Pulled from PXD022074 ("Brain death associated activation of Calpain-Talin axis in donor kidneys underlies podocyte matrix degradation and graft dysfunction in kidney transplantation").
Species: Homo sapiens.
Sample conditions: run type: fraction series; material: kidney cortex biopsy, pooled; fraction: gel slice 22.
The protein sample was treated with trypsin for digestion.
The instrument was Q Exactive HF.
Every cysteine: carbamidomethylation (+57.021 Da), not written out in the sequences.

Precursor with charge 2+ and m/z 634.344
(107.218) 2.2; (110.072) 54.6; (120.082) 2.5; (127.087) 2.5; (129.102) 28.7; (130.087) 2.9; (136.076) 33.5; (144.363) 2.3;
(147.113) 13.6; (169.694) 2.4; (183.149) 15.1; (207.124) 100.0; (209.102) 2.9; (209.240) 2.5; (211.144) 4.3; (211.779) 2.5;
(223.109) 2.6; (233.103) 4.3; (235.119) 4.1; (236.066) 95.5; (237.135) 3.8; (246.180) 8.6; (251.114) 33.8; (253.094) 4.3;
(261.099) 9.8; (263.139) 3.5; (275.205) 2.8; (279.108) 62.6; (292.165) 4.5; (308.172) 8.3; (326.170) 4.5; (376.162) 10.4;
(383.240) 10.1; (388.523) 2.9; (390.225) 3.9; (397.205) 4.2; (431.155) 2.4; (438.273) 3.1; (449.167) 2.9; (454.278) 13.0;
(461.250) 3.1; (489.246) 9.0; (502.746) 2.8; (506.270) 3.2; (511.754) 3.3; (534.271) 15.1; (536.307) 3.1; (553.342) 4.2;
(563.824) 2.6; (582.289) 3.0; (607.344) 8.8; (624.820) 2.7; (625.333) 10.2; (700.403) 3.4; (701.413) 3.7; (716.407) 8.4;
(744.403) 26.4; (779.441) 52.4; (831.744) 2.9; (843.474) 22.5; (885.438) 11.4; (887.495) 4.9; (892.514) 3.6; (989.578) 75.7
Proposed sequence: (+26.02)-DHPLPEVAHVK
Probability correct: 80%
Also possible: other (20%)
Measured neutral mass: 1266.673 Da
What each peak is:
- 147.113: y1
- 246.180: y2
- 383.240: y3
- 454.278: y4
- 553.342: y5
- 779.441: y7
- 390.225: y7^2
- 892.514: y8
- 989.578: y9
- 563.824: y10^2
- 279.108: b2
- 376.162: b3
- 489.246: b4
- 885.438: b8
- 511.754: b9^2
- 129.102: y1-18
- 130.087: y1-17
- 261.099: b2-18
- 502.746: b9-18^2
- 251.114: a2
- 461.250: a4
- 625.333: precursor-18^2
- 183.149: internal PL-28
- 207.124: internal HP-28
- 209.102: internal AH
- 211.144: internal PL
- 235.119: internal HP
- 237.135: internal HV
- 308.172: internal VAH
- 326.170: internal PEV
- 397.205: internal PEVA
- 536.307: internal PLPEV
- 607.344: internal PLPEVA
- 110.072: imm H